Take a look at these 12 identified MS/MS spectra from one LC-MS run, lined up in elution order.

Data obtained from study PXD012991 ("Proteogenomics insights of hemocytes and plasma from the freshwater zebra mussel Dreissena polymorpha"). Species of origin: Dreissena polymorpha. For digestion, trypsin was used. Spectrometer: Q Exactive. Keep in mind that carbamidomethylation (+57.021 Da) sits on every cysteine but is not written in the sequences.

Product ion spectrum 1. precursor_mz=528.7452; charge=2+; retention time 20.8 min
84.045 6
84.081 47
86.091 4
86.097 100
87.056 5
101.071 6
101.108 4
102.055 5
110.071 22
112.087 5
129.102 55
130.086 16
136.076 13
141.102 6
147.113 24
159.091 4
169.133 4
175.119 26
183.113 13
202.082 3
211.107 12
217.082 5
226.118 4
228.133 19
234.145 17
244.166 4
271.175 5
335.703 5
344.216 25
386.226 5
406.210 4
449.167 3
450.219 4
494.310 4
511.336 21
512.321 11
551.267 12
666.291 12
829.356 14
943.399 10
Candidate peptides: {"INYDTSESK": "99%"}
Modified residues: none
Formula: C44H69N11O19
From protein: U1 small nuclear ribonucleoprotein 70 kDa (DPMN_001490, A0A9D4MK54)
Protein positions: 60-68
Stretches of unproven order: S6-E7
Ions assigned:
86.097: Imm-L/I
129.102: y1-H2O
84.081: Imm-K-NH3
147.113: y1
228.133: b2
234.145: y2
130.086: y1-NH3
829.356: y7
136.076: Imm-Y
666.291: y6
551.267: y5
211.107: b2-NH3
943.399: y8
84.045: Imm-E-H2O
102.055: Imm-E
217.082: int. DT
87.056: Imm-N
450.219: y4
101.108: Imm-K

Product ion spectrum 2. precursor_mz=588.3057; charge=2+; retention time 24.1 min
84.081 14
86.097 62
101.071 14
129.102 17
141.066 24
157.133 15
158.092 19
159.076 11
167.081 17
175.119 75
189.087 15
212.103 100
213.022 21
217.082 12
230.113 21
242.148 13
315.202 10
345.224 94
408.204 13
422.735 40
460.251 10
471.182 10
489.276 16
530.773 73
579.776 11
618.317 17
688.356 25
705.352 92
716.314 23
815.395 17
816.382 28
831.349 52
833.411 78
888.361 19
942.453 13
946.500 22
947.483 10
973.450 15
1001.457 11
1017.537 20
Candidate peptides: {"GTALQSENTVR": "99%"}
Modified residues: none
Formula: C47H82N16O19
From protein: Uncharacterized protein (DPMN_012818, A0A9D4S366)
Protein positions: 142-152
Stretches of unproven order: G1-T2, N8-V10
Ions assigned:
212.103: b3-H2O
705.352: y6
833.411: y7
175.119: y1
86.097: Imm-L/I
816.382: y7-NH3
141.066: b2-H2O
946.500: y8
230.113: b3
1017.537: y9
158.092: y1-NH3
618.317: y5
815.395: y7-H2O
489.276: y4
189.087: int. SE-CO
101.071: Imm-Q
242.148: int. LQ
408.204: y7-H2O^2
217.082: int. SE
159.076: b2

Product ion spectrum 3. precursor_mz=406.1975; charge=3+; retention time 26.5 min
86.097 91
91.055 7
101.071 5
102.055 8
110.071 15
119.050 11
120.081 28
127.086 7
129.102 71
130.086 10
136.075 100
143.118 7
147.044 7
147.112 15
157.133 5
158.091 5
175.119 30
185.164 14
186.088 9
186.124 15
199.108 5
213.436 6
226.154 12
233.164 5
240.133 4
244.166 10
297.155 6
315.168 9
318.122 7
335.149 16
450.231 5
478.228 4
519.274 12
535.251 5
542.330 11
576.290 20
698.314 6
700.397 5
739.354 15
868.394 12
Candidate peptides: {"YGKEYGLACR": "99%"}
Modified residues: only the fixed ones
Formula: C53H81N15O16S
Stretches of unproven order: Y1-K3, L7-A8
Ions assigned:
136.075: Imm-Y
86.097: Imm-L/I
175.119: y1
576.290: y5
335.149: y2
739.354: y6
186.124: int. GK
868.394: y7
519.274: y4
315.168: int. GKE
102.055: Imm-E
318.122: y2-NH3
297.155: int. GKE-H2O
698.314: b6
450.231: a4
158.091: y1-NH3
478.228: b4

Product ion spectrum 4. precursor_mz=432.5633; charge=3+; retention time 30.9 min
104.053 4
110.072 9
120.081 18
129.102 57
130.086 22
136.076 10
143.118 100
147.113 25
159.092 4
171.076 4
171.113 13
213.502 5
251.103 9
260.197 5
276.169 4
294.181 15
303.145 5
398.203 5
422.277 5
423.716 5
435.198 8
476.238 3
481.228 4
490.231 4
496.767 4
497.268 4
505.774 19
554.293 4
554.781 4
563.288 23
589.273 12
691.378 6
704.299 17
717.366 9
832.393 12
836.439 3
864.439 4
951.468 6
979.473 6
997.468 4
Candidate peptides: {"GLDYRPGDKFK": "99%"}
Modified residues: none
Formula: C59H90N16O17
From protein: Transglutaminase-like domain-containing protein (DPMN_165243, A0A9D4EVQ6)
Protein positions: 139-149
Stretches of unproven order: G1-L2, Y4-R5, P6-D8
Ions assigned:
143.118: a2
129.102: y1-H2O
147.113: y1
563.288: y9^2
130.086: y1-NH3
505.774: y8^2
120.081: Imm-F
294.181: y2
171.113: b2
136.076: Imm-Y
435.198: int. DYR
691.378: y6
422.277: y3
398.203: int. PGDK
497.268: y8-H2O^2+i
276.169: y2-H2O
554.781: y9-NH3^2
496.767: y8-H2O^2

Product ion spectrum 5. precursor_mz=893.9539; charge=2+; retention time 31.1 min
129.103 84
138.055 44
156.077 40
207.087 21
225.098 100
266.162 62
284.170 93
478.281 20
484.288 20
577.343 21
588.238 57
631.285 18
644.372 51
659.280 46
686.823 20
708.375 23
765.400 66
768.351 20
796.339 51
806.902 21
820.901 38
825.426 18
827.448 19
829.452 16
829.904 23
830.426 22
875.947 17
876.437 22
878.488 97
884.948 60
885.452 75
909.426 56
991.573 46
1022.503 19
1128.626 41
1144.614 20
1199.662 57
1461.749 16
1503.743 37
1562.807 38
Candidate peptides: {"HSTFDAHILGSHSLHK": "99%"}
Modified residues: none
Formula: C79H119N25O23
From protein: Thiaminase-2/PQQC domain-containing protein (DPMN_125119, A0A9D4GTD5)
Protein positions: 9-24
Stretches of unproven order: F4-D5, S11-H12, S13-L14
Ions assigned:
225.098: b2
878.488: y8
284.170: y2
129.103: y1-H2O
885.452: precursor-NH3^2
765.400: y7
266.162: y2-H2O
884.948: precursor-H2O^2
1199.662: y11
588.238: b5
909.426: b8
796.339: b7
991.573: y9
659.280: b6
1128.626: y10
1562.807: y14
820.901: b15^2
1503.743: b14
708.375: y6
207.087: b2-H2O
484.288: y4
686.823: b13-H2O^2
1022.503: b9
825.426: y15^2
631.285: a6
1461.749: y13

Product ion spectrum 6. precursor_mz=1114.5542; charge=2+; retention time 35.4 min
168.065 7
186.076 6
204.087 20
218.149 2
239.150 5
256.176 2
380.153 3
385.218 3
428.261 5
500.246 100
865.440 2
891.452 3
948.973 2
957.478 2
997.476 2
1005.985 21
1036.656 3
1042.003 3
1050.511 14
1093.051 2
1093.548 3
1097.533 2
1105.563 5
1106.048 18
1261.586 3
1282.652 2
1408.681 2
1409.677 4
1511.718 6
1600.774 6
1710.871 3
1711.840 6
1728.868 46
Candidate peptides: {"VREDPTLRPAANFNAENDAK": "90%"}
Modified residues: none
Formula: C94H150N30O33
From protein: Annexin (DPMN_025094, A0A9D4LQG7)
Protein positions: 246-265
Stretches of unproven order: V1-R2, P5-R8, P9-E16, N17-D18, A19-K20
Ions assigned:
500.246: b4
1728.868: y16
1005.985: b18^2
1106.048: precursor-NH3^2
1711.840: y16-NH3
1105.563: precursor-H2O^2
239.150: b2-NH3
1261.586: y12
891.452: b16^2
1710.871: y16-H2O
385.218: b3
256.176: b2
218.149: y2
997.476: b18-NH3^2

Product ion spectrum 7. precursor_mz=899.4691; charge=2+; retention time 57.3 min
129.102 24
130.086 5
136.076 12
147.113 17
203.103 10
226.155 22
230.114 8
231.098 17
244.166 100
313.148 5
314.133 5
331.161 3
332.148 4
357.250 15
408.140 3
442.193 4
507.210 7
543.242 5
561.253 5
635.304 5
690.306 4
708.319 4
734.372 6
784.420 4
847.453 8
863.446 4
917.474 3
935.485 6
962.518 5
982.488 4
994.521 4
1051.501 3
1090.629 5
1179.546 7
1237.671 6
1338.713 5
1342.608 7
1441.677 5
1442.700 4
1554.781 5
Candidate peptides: {"TETQTFKVDEYVLPK": "99%"}
Modified residues: none
Formula: C82H128N18O27
From protein: Alpha-2-macroglobulin (DPMN_107739, A0A9D4K7I7)
Protein positions: 232-246
Stretches of unproven order: T1-E2, D9-E10
Ions assigned:
244.166: y2
129.102: y1-H2O
226.155: y2-H2O
147.113: y1
231.098: b2
357.250: y3
136.076: Imm-Y
203.103: a2
230.114: int. TQ
507.210: int. VDEY
1179.546: b10
1342.608: b11
935.485: b8
1237.671: y10
1441.677: b12
1090.629: y9
313.148: int. TQT-H2O
1338.713: y11
1554.781: b13
962.518: y8
130.086: y1-NH3
561.253: b5
314.133: b3-H2O
543.242: b5-H2O
690.306: b6-H2O
708.319: b6
863.446: y7
784.420: y13^2
332.148: b3
442.193: b4-H2O
408.140: int. DEY
331.161: int. TQT
917.474: b8-H2O

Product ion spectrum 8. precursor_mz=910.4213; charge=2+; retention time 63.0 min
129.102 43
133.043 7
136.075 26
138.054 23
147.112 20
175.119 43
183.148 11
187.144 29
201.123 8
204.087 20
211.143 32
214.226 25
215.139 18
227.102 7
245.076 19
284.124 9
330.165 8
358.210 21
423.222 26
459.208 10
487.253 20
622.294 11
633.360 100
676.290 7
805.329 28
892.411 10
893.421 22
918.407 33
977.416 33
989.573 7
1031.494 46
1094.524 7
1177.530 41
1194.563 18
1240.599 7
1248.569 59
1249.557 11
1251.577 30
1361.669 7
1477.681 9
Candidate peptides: {"ADVGPEGYLLEENEER": "99%"}
Modified residues: none
Formula: C77H118N20O31
From protein: Calponin-homology (CH) domain-containing protein (DPMN_042204, A0A9D4HWR1)
Protein positions: 57-72
Stretches of unproven order: A1-G4, P5-E6, E12-E15
Ions assigned:
1031.494: y8
175.119: y1
1177.530: y9-NH3
918.407: y7
1251.577: y10
805.329: y6
136.075: Imm-Y
1194.563: y9
1477.681: y12
284.124: int. GPE
676.290: y5
Probably mixed in: TIDEIASIDENDESLR (2+), giving b2 215.139, b3 330.165, b4 459.208, y8 977.416, y11 1248.569

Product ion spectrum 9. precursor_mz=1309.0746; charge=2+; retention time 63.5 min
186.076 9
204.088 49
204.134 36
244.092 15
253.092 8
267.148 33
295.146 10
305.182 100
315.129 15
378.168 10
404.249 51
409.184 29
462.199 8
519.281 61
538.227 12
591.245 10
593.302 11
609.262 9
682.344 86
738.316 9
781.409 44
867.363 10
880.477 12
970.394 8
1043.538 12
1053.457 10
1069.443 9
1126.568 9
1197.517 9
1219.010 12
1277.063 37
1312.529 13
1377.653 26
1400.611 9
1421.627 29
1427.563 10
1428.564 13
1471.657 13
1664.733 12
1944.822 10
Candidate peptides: {"FFNEAEESKDDDM(+15.99)YVVYDVTGK": "99%"}
Modified residues: oxidation on M13
Formula: C115H165N25O43S
From protein: Alpha-2-macroglobulin (DPMN_107739, A0A9D4K7I7)
Protein positions: 779-800
Stretches of unproven order: S8-D10, G21-K22
Ions assigned:
305.182: y3
682.344: y6
519.281: y5
404.249: y4
781.409: y7
1277.063: precursor-CH4SO^2
204.134: y2
267.148: a2
409.184: b3
315.129: int. NEA
244.092: int. NE
1471.657: y13-CH4SO
1312.529: b11
1428.564: b12+i
1043.538: y9
538.227: b4
880.477: y8
378.168: int. VYD
295.146: b2
591.245: b5-H2O
867.363: b7
1427.563: b12
1197.517: b10
738.316: b6
609.262: b5
462.199: int. FNEA

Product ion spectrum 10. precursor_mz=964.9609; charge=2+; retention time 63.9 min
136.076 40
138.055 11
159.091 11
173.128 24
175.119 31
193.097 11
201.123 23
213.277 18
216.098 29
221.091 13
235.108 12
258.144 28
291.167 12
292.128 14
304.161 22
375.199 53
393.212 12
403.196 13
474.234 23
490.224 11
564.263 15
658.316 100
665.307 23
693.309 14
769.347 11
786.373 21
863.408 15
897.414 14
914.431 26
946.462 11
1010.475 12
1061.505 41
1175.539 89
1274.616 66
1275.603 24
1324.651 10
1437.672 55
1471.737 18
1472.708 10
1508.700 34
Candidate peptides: {"NTEIFSNLFGIHHDER": "90%"}
Modified residues: none
Formula: C85H125N25O27
Stretches of unproven order: N1-T2, E3-I4, S6-L8, G10-I11, H12-D14
Ions assigned:
175.119: y1
216.098: b2
304.161: y2
1471.737: y12
863.408: y7
693.309: y5
1010.475: y8
1324.651: y11

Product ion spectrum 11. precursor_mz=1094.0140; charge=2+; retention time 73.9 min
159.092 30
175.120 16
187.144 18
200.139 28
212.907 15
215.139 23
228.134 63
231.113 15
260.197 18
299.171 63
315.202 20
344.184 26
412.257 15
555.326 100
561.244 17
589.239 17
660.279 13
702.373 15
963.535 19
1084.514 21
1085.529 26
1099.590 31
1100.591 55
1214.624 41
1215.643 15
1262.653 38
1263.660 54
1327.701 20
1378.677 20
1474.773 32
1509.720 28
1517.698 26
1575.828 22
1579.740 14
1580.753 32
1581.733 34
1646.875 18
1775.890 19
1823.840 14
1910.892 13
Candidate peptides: {"TLEYVCDQDFTLM(+15.99)PPVSR": "90%"}
Modified residues: oxidation on M13
Formula: C95H147N23O32S2
From protein: C3/C5 convertase (DPMN_149684, A0A9D4J5J2)
Protein positions: 45-62
Stretches of unproven order: T1-L2, Y4-V5, C6-L12, P14-S17
Ions assigned:
555.326: y5
1581.733: y13
344.184: b3
215.139: b2
187.144: a2
175.120: y1
702.373: y6

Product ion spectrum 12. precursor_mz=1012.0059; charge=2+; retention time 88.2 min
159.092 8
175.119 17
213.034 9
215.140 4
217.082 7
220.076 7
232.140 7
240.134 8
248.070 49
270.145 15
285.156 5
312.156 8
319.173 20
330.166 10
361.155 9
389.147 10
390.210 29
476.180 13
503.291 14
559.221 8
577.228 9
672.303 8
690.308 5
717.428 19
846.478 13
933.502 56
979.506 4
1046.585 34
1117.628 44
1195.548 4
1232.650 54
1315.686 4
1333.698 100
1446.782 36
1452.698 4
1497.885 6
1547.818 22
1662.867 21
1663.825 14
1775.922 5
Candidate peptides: {"SCLDTLTDALSETLLASGR": "99%"}
Modified residues: only the fixed ones
Formula: C83H143N23O33S
From protein: NTR domain-containing protein (DPMN_172131, A0A9D4E2J1)
Protein positions: 741-759
Stretches of unproven order: S1-C2, S11-E12, T13-L14
Ions assigned:
1333.698: y13
933.502: y9
1232.650: y12
248.070: b2
1117.628: y11
1446.782: y14
1046.585: y10
390.210: y4
1547.818: y15
1662.867: y16
319.173: y3
717.428: y7
175.119: y1
503.291: y5
476.180: b4
389.147: int. CLD
330.166: int. LDT
577.228: b5
361.155: b3
312.156: int. LDT-H2O
559.221: b5-H2O
672.303: b6-H2O
217.082: int. DT
232.140: y2
220.076: a2
690.308: b6
1315.686: y13-H2O
215.140: int. TL